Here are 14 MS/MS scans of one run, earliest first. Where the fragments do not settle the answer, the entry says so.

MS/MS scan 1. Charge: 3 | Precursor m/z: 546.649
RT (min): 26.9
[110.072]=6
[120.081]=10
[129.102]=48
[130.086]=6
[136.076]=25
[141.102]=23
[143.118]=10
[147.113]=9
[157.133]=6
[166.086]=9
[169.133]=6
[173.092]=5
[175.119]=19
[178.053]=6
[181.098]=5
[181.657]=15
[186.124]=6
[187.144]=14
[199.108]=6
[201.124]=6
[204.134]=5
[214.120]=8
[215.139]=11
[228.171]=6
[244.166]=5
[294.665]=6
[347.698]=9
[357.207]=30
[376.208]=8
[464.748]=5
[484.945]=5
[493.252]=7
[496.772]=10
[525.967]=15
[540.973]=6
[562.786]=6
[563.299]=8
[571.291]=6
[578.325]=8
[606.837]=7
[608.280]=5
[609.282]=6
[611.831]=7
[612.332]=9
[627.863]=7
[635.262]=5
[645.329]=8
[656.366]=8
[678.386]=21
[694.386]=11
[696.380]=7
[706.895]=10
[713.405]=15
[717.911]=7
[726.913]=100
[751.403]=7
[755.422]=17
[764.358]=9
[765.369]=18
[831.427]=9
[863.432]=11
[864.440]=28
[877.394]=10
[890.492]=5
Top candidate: (+57.02)-KPTVTIVEPGEVRR, unlikely; K(+57.02)PTVTIVEPGEVRR, unlikely; KPTVTIVE(+57.02)PGEVRR, unlikely
Precursor neutral mass: 1636.925 Da
Annotated peaks (best match):
ion	m/z
y13²⁺	726.913
y6²⁺	357.207
y12²⁺	678.386
y1	175.119
y6	713.405
y10²⁺	578.325
y6-NH3	696.380
y11²⁺	627.863
y13-H2O²⁺	717.911
parent-NH3³⁺	540.973
b1	186.124
y13³⁺	484.945

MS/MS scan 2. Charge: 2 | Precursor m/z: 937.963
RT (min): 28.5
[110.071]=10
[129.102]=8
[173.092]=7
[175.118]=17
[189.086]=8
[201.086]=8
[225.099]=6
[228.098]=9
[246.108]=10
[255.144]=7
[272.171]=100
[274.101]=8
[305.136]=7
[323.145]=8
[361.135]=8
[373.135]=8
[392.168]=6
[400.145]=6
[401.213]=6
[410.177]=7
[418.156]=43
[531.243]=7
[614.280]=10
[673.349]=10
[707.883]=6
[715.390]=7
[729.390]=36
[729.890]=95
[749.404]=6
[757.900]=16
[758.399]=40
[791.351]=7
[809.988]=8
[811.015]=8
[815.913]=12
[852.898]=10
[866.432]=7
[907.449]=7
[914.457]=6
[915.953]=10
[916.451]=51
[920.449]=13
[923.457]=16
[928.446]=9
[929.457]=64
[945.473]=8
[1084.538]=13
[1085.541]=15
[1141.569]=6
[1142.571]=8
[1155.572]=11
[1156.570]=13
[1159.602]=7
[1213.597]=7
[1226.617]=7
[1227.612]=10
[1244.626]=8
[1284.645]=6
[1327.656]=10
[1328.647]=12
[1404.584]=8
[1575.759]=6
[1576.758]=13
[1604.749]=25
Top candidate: (+57.02)-STGDITAAGVTEASREPR, possible; STGD(+57.02)ITAAGVTEASREPR, unlikely
Precursor neutral mass: 1873.911 Da
Annotated peaks (best match):
ion	m/z
y2	272.171
parent-NH3²⁺	929.457
b4	418.156
y14²⁺	729.390
y1	175.118
y10-NH3 isotope	1085.541
y11-NH3 isotope	1156.570
y10-NH3	1084.538
y11-NH3	1155.572
b2	246.108
b6-H2O	614.280
y12-NH3 isotope	1227.612
y13-NH3	1327.656
y8-NH3	928.446
b2-H2O	228.098
int EA	201.086
int TGD	274.101
y8	945.473
y2-NH3	255.144
int TA	173.092
y6	715.390
y12-NH3	1226.617
b5	531.243
y3	401.213
b4-H2O	400.145

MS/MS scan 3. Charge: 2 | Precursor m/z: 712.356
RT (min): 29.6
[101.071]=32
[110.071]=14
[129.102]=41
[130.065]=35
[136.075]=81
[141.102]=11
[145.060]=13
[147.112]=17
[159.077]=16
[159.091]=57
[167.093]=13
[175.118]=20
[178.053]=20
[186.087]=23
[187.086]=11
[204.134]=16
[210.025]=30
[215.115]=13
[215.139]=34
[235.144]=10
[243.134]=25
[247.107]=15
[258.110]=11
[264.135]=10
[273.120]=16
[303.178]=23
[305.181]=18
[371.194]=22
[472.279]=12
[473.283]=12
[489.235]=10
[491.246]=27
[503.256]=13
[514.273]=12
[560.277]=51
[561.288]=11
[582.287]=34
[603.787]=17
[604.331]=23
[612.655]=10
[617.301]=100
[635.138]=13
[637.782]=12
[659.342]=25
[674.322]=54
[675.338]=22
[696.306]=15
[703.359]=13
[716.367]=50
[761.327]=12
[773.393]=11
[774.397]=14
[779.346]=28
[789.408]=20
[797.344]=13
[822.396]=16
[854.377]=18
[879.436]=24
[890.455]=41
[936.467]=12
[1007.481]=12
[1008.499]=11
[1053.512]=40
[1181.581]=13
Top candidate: LEQYTNAIE(+57.02)GTK, likely
Precursor neutral mass: 1422.697 Da
Annotated peaks:
ion	m/z
b5-H2O	617.301
imm Y	136.075
y1-H2O	129.102
y8	890.455
y9	1053.512
a2	215.139
y10-H2O²⁺	582.287
imm Q	101.071
y4	491.246
b2	243.134
y5	604.331
b3	371.194
y7	789.408
y3	305.181
y1	147.112
parent-H2O²⁺	703.359
y10	1181.581

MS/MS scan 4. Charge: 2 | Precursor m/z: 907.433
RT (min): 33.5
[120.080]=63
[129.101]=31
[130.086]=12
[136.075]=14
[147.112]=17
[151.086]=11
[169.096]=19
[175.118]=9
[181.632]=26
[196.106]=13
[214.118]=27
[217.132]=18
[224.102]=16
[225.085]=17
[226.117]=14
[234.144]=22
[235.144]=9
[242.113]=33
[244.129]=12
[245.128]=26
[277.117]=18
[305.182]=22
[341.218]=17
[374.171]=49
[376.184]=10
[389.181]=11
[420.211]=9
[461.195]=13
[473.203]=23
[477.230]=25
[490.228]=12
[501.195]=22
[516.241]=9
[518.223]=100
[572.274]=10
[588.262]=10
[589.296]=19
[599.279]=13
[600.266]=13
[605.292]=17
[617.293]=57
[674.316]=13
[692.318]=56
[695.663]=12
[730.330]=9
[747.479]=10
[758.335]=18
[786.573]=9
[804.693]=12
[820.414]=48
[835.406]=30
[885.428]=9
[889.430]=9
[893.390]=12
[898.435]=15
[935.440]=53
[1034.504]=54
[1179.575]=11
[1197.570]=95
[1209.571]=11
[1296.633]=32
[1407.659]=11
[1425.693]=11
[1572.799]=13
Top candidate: (+57.02)-SPFEVYVDKSQGDASK, probable
Elemental formula: C79H120N20O29
Calculated mass: 1812.8530 Da
Protein: Filamin-A (Flna, Q8BTM8)
Precursor neutral mass: 1812.851 Da
Annotated peaks:
ion	m/z
b4	518.223
y11	1197.570
imm F	120.080
b5	617.293
y7	692.318
y10	1034.504
y9	935.440
int PFE	374.171
y8	820.414
b2	242.113
y12	1296.633
y1-H2O	129.101
y15²⁺	835.406
a2	214.118
int PF	245.128
y5	477.230
y2	234.144
y3	305.182
a5	589.296
int PF-CO	217.132
int FE	277.117
y1	147.112
y6	605.292
b2-H2O	224.102
parent-H2O²⁺	898.435
imm Y	136.075
y7-H2O	674.316
a4	490.228
int DK	244.129
y1-NH3	130.086
b10	1209.571
y13	1425.693
y13-H2O	1407.659
b3	389.181
y11-H2O	1179.575
y6-NH3	588.262
int FEV	376.184
y4	420.211

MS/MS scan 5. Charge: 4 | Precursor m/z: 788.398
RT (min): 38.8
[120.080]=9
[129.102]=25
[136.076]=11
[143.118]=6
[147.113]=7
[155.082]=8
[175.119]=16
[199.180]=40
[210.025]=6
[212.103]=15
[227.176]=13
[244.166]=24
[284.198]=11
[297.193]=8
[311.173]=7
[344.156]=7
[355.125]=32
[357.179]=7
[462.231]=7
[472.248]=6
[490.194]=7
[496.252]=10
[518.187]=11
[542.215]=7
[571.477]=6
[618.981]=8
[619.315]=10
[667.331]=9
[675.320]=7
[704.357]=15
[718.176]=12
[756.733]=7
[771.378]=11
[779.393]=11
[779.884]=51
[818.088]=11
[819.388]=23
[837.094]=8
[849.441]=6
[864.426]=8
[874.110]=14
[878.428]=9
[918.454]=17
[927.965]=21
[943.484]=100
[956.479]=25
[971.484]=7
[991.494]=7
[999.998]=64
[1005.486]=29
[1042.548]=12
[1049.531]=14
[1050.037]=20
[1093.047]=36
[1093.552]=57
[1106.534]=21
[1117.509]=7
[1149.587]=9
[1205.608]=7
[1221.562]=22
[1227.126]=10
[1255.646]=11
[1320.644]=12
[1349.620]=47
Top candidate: no reliable match
Precursor neutral mass: 3149.563 Da

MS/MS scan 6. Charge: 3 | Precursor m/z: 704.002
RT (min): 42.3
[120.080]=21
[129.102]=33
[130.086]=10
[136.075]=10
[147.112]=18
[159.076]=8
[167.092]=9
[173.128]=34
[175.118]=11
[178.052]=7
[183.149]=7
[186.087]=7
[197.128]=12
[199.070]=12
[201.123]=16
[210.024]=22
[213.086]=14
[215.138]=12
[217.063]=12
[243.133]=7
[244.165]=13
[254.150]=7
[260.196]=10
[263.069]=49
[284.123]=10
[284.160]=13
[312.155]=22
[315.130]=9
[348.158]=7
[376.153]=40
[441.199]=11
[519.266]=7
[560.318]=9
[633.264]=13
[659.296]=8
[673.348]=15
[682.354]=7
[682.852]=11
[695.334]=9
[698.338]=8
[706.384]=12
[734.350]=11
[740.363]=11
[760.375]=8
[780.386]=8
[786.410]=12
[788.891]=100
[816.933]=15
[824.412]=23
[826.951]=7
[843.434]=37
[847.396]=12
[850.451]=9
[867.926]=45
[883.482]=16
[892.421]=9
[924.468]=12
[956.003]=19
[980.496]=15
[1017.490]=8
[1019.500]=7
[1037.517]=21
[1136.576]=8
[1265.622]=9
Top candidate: M(+15.99)DISAPDVEVH(+57.02)GPEWNLK, probable
Elemental formula: C92H140N24O31S
Calculated mass: 2108.9837 Da
Protein: AHNAK nucleoprotein (Ahnak, E9Q616)
Precursor neutral mass: 2108.984 Da
Annotated peaks:
ion	m/z
y13²⁺	788.891
b2	263.069
y15²⁺	867.926
b3	376.153
y7	843.434
int IS-CO	173.128
y1-H2O	129.102
y14²⁺	824.412
b3-CH4SO	312.155
y8	1037.517
y1	147.112
int IS	201.123
int PD	213.086
y6	786.410
b2-CH4SO	199.070
y16²⁺	924.468
y12²⁺	740.363
y11²⁺	682.852
int PDVE	441.199
int PDVEVH(+57.02)	734.350
y2	260.196
int APD	284.123
y1-NH3	130.086
y10	1265.622
y4	560.318
y9	1136.576
y13-NH3²⁺	780.386
int SA	159.076
y8-H2O	1019.500
y8²⁺	519.266
a3	348.158

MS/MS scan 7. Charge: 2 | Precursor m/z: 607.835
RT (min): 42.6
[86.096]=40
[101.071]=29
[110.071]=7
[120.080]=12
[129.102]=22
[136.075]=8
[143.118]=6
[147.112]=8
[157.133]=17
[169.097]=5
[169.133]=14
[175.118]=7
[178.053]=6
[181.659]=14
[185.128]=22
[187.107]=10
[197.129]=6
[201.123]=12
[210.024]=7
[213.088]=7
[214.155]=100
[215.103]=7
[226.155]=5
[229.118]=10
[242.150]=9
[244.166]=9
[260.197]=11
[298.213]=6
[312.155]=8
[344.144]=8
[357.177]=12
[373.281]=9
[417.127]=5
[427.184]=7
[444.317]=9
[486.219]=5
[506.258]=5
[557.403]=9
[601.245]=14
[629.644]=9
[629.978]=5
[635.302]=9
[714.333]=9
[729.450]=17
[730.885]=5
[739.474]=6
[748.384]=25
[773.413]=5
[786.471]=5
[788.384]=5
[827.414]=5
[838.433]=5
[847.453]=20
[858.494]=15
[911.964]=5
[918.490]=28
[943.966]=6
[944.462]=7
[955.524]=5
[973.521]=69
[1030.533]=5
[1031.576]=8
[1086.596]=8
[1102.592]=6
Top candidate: (+57.02)-ALDEGDIALLK, likely
Precursor neutral mass: 1213.655 Da
Annotated peaks:
ion	m/z
a2	214.155
y9	973.521
imm L/I	86.096
a1	101.071
y1-H2O	129.102
int IA	185.128
int IA-CO	157.133
y7	729.450
y8	858.494
int LD-CO	201.123
b3	357.177
y2	260.197
int LD	229.118
y3	373.281
y4	444.317
y5	557.403
b2	242.150
y1	147.112
y10	1086.596
int IAL	298.213
b4	486.219
int DEGD	417.127

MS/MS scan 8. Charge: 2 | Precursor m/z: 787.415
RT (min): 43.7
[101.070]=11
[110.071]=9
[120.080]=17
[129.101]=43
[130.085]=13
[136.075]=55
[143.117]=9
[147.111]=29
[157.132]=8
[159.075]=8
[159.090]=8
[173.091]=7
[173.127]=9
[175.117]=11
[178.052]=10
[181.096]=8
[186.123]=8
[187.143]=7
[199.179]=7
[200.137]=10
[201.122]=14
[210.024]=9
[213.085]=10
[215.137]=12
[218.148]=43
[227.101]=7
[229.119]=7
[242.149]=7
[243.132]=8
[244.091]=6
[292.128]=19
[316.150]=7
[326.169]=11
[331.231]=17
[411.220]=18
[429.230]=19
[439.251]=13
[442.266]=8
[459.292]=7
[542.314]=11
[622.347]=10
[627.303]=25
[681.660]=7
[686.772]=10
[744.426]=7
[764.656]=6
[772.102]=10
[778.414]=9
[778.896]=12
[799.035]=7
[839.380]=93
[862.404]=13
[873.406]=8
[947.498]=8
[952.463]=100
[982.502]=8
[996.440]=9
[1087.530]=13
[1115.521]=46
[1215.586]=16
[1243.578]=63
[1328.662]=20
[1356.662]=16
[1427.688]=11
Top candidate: (+27.99)-LAREEPDIYQIAK, possible
Precursor neutral mass: 1572.815 Da
Annotated peaks:
ion	m/z
b8	952.463
b7	839.380
b10	1243.578
imm Y	136.075
b9	1115.521
y1-H2O	129.101
y2	218.148
y1	147.111
b5	627.303
a11	1328.662
int YQ	292.128
y3	331.231
a10	1215.586
b11	1356.662
y2-NH3	201.122
a9	1087.530
y1-NH3	130.085
parent-NH3²⁺	778.896
imm Q	101.070
int PDI	326.169
b12	1427.688
int PD	213.085
y5	622.347
y2-H2O	200.137
parent-H2O²⁺	778.414
y4-NH3	442.266
y8	947.498
int QI	242.149
int EP	227.101
y4	459.292

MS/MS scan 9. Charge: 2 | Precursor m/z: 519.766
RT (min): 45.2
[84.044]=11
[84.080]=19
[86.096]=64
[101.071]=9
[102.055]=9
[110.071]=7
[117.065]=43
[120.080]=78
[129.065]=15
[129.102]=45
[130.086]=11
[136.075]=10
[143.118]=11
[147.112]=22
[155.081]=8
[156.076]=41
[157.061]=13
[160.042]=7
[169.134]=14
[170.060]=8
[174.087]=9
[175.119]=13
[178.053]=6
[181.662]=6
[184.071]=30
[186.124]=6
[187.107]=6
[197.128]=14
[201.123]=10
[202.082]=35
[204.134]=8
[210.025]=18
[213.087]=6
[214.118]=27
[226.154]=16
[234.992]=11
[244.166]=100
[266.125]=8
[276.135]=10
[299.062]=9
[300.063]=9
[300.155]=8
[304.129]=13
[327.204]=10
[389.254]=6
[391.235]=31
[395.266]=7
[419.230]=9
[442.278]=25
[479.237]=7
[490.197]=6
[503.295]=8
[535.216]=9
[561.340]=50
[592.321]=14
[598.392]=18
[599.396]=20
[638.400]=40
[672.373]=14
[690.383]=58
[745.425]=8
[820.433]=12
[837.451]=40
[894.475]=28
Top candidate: (+57.02)-SGFEGLFPK, probable
Elemental formula: C49H71N11O14
Calculated mass: 1037.5182 Da
Protein: E3 SUMO-protein ligase RanBP2 (Ranbp2, Q9ERU9)
Precursor neutral mass: 1037.517 Da
Annotated peaks:
ion	m/z
y2	244.166
imm F	120.080
imm L/I	86.096
y6	690.383
y5	561.340
y1-H2O	129.102
a1	117.065
y7	837.451
b2	202.082
y3	391.235
b2-H2O	184.071
y8	894.475
y1	147.112
imm K-NH3	84.080
y2-H2O	226.154
y6-H2O	672.373
imm E-H2O	84.044
y1-NH3	130.086
a2	174.087
b5	535.216
imm E	102.055
y7²⁺	419.230
int EGL	300.155

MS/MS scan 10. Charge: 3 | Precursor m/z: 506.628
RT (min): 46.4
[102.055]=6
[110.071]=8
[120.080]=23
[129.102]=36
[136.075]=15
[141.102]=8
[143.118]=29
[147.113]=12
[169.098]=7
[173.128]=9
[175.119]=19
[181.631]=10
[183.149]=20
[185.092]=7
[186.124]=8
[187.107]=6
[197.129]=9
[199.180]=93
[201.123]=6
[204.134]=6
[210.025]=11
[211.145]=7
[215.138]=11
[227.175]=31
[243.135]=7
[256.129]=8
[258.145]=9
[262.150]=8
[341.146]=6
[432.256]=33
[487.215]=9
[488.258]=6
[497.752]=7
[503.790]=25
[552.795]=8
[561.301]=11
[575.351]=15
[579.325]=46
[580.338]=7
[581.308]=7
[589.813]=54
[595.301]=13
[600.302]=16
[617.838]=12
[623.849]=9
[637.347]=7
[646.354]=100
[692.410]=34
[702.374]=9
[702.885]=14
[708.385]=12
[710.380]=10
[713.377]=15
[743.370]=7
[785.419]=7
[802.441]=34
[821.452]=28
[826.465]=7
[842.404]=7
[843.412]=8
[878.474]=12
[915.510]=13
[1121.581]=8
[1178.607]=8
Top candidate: LIIGDKE(+57.02)IFGISR, possible; LIIGDK(+57.02)EIFGISR, unlikely; LIIGD(+57.02)KEIFGISR, unlikely
Precursor neutral mass: 1516.862 Da
Annotated peaks (best match):
ion	m/z
y11²⁺	646.354
a2	199.180
y10²⁺	589.813
y5	579.325
y6	692.410
y4	432.256
b2	227.175
y8²⁺	503.790
imm F	120.080
y1	175.119
y7	878.474
y9²⁺	561.301
int GDKE(+57.02)	487.215
int IS-CO	173.128
int GIS	258.145
y10	1178.607
y2	262.150
y9	1121.581
b7	826.465
y11-H2O²⁺	637.347
int IS	201.123

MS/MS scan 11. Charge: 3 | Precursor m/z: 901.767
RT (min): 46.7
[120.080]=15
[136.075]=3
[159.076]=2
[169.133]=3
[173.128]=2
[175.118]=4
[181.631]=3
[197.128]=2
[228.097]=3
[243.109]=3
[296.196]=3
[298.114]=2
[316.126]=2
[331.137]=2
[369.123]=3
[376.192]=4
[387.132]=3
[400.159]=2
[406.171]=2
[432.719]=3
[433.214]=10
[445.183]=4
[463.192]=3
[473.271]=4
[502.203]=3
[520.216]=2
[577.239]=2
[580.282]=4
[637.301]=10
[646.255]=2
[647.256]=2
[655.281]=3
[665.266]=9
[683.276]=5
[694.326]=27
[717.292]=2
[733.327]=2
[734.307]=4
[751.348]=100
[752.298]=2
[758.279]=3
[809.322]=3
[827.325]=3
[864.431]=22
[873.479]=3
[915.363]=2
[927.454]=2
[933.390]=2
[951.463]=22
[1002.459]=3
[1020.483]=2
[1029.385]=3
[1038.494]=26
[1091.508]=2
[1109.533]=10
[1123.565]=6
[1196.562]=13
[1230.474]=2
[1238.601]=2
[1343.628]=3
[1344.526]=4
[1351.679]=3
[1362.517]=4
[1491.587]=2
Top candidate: C(+39.99)VGSENQAEPVVVLDPVSTHEPQTK, unlikely
Precursor neutral mass: 2702.279 Da
Annotated peaks:
ion	m/z
y10	1123.565
y4	473.271
y12	1351.679
y16²⁺	873.479
b4-H2O	369.123
b7	758.279
b4	387.132
y8	927.454
y11	1238.601

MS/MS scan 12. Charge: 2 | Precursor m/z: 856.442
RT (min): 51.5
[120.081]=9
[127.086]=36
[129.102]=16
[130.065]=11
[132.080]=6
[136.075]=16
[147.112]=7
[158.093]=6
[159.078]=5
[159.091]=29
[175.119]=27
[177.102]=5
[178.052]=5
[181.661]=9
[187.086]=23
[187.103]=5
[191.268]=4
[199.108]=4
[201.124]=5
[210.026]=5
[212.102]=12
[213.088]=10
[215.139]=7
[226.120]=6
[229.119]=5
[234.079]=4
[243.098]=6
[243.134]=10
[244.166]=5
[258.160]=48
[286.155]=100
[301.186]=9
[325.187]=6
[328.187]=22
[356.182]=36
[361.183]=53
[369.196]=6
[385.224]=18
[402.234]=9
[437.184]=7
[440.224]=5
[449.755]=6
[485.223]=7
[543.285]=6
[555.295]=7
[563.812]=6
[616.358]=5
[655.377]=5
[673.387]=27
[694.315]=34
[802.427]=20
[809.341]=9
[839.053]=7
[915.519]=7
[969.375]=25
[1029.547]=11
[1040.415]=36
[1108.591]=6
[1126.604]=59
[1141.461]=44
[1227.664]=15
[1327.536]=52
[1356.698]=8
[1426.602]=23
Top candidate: (+27.99)-VDIETPNLEGTLTGPK, probable
Elemental formula: C74H122N18O28
Calculated mass: 1710.8676 Da
Protein: AHNAK nucleoprotein (Ahnak, E9Q616)
Precursor neutral mass: 1710.869 Da
Annotated peaks:
ion	m/z
y11	1126.604
b3	356.182
y7	673.387
a3	328.187
y8	802.427
y1-H2O	129.102
y12	1227.664
y10	1029.547
y3	301.186
y4	402.234
y13	1356.698
b4	485.223
y1	147.112
y9	915.519
y11-NH3²⁺	555.295
b2	243.098
y11-H2O	1108.591
int PNL	325.187
y9-NH3²⁺	449.755
y11²⁺	563.812
y6	616.358
y2	244.166
y7-H2O	655.377

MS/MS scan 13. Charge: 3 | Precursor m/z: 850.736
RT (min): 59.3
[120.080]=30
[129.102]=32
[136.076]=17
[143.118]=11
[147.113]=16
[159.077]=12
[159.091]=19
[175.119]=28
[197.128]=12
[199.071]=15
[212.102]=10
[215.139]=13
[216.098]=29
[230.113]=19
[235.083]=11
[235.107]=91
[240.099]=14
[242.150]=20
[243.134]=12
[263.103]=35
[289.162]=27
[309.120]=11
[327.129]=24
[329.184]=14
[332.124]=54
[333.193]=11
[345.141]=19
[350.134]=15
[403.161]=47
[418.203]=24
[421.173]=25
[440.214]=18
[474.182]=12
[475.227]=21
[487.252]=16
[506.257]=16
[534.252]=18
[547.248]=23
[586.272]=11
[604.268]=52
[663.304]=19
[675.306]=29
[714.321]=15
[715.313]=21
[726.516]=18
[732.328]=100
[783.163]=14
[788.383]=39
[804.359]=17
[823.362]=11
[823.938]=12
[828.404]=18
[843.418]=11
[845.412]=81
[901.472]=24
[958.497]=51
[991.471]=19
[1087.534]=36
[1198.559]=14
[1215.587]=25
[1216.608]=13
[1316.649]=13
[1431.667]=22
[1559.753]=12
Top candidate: DFSALESQLQDTQELLQEE(+57.02)NR, possible; DFSALESQLQDTQELLQE(+57.02)ENR, unlikely
Precursor neutral mass: 2549.186 Da
Annotated peaks (best match):
ion	m/z
y5	732.328
a2	235.107
y6	845.412
b3-H2O	332.124
y4	604.268
y7	958.497
b4-H2O	403.161
y8	1087.534
b2	263.103
imm F	120.080
int SQ	216.098
y1	175.119
y2	289.162
b4	421.173
y9	1215.587
int ESQ-H2O	327.129
y11	1431.667
y3	475.227
int QL	242.150
int TQ	230.113
b9	991.471
int ESQ	345.141
b6	663.304
b5	534.252
y13-NH3²⁺	828.404
y5-H2O	714.321
b3	350.134
y9-NH3	1198.559
int SQL	329.184
int LE-CO	215.139
y10	1316.649
int LE	243.134
int SA	159.077
int DTQE	474.182
int TQ-H2O	212.102

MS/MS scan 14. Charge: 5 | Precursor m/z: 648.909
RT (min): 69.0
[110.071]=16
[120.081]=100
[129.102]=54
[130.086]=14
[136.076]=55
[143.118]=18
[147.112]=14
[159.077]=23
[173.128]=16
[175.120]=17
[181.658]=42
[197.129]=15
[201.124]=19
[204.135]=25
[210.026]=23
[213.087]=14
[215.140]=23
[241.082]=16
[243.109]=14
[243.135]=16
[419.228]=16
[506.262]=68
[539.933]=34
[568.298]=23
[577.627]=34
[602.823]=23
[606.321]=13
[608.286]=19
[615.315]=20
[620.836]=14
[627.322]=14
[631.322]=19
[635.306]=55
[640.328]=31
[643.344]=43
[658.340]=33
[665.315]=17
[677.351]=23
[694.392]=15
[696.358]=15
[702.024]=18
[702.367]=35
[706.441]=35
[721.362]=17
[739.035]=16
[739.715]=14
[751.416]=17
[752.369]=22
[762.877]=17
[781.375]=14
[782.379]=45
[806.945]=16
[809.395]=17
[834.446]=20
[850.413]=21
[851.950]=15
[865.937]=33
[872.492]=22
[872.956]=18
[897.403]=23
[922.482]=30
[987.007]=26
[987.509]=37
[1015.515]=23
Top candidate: M(+15.99)RLEKEIETYH(+57.02)NLLEGGQEDFESSGAGK, unlikely; M(+15.99)RLEKE(+57.02)IETYHNLLEGGQEDFESSGAGK, unlikely; M(+15.99)RLEKEIE(+57.02)TYHNLLEGGQEDFESSGAGK, unlikely; M(+15.99)RLE(+57.02)KEIETYHNLLEGGQEDFESSGAGK, unlikely
Precursor neutral mass: 3239.509 Da
Annotated peaks (best match):
ion	m/z
imm F	120.081
y6	506.262
imm Y	136.076
y7	635.306
y1-H2O	129.102
y8	782.379
b15²⁺ isotope	987.509
b12³⁺	539.933
b13³⁺	577.627
b13²⁺	865.937
b15³⁺	658.340
b14²⁺	922.482
b15²⁺	987.007
y2	204.135
y9	897.403
int LE-CO	215.140
b16³⁺	677.351
b16²⁺	1015.515
b11²⁺	752.369
b14³⁺	615.315
b12²⁺	809.395
int LE	243.135
y5	419.228
b18³⁺	739.035
imm H	110.071
b17³⁺	696.358
int GGQ	243.109
y1-NH3	130.086
y1	147.112

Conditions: The sample was obtained from Mus musculus. Conditions of this sample: material: keratinocytes; genotype: Cre-inducible TurboID-MAP3K1 transgenic. The protease here was trypsin. How were the spectra acquired? On Orbitrap Eclipse, using HCD.